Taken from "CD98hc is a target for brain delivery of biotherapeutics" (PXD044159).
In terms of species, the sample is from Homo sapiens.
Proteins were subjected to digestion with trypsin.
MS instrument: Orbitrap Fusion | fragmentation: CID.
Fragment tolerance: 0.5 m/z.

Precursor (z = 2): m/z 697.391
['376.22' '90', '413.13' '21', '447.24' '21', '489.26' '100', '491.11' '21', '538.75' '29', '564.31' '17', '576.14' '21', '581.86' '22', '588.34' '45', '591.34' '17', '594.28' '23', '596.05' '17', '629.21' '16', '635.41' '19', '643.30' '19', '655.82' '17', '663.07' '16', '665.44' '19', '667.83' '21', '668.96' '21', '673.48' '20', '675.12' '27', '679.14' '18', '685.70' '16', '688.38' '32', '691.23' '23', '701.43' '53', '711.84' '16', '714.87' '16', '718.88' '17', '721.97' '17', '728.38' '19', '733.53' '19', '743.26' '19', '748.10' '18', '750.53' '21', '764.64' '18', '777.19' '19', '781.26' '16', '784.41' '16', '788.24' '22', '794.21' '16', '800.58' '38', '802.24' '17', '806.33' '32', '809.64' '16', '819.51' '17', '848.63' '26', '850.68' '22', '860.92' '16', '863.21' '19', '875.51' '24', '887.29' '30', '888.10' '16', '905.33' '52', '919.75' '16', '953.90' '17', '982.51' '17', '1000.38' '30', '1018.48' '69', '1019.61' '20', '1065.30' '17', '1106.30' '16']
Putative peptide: EEGDYVLVLK[TMT6plex]
Match probability: 99%
Molecular formula: C61[13C]4H105N12[15N]O20
Theoretical neutral mass: 1392.7703 Da
Explained intensity: 38%
Measured neutral mass: 1392.767 Da
Order not fixed by the main ion series: E1-Y5
Annotation: [(376.22, "y1"), (413.13, "b4-H2O"), (489.26, "y2"), (576.14, "b5-H2O"), (588.34, "y3"), (688.38, "precursor-H2O^2"), (701.43, "y4"), (800.58, "y5"), (806.33, "b7"), (905.33, "b8"), (1000.38, "b9-H2O"), (1018.48, "b9"), (1019.61, "b9 isotope")]